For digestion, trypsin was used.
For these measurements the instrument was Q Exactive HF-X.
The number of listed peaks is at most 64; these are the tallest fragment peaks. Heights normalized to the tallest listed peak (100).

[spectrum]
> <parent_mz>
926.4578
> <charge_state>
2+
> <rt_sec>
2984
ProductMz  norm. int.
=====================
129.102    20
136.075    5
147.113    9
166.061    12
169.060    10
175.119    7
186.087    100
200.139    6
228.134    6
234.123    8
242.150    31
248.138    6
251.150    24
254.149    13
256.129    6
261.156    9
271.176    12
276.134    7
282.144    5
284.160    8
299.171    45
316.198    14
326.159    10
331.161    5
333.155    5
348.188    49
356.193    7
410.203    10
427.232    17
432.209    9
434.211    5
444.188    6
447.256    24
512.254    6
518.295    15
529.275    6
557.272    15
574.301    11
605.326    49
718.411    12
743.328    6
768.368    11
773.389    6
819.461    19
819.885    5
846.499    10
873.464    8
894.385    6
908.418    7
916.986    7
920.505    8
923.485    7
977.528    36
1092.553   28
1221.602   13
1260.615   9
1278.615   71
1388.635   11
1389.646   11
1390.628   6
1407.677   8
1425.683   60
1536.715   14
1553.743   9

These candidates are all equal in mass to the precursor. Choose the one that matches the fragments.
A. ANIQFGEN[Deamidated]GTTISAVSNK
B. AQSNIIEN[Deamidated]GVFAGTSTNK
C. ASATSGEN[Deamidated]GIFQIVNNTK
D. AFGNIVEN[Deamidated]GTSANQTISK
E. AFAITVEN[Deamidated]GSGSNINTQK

Candidate A. Matched fragment ions of the b and y series: 19 for A, 2 for B, 2 for C, 2 for D and 1 for E.

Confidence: high
Peak labels:
b2+: 186.087
y13+: 1278.615
y14+: 1425.683
y3+: 348.188
y6+: 605.326
b3+: 299.171
y10+: 977.528
internal IQ: 242.150
y11+: 1092.553
y4+: 447.256
y1-H2O+: 129.102
y8+: 819.461
b4+: 427.232
b5-NH3+: 557.272
y5+: 518.295
y15-NH3+: 1536.715
y12+: 1221.602
a3+: 271.176
y7+: 718.411
b14-NH3+ 13C: 1389.646
y15-H2O++: 768.368
b14-NH3+: 1388.635
b5+: 574.301
b4-NH3+: 410.203
b2-NH3+: 169.060
y13-H2O+: 1260.615
y2+: 261.156
y15+: 1553.743
y1+: 147.113
y9+: 920.505
y14-H2O+: 1407.677
internal NIQ: 356.193
internal QF: 276.134
internal QF-CO: 248.138
internal NI-CO: 200.139
internal NI: 228.134
b3-NH3+: 282.144
y3-NH3+: 331.161
internal QFG: 333.155